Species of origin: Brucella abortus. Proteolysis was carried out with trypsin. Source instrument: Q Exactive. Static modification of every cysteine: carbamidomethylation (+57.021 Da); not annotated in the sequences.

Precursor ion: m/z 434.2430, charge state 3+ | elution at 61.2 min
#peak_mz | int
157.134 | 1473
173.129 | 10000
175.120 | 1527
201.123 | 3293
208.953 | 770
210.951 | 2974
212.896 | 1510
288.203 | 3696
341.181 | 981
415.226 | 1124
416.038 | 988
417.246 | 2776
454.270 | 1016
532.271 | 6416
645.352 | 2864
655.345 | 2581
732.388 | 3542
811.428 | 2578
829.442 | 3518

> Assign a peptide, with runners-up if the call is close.
SLASLPSLDELR
How sure: 0.99

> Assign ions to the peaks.
173.13: a2, 175.12: y1, 201.12: b2, 288.20: y2, 341.18: b4-H2O, 415.23: y7(2+), 417.25: y3, 454.27: b5-H2O, 532.27: y4, 645.35: y5, 732.39: y6, 811.43: y7-H2O, 829.44: y7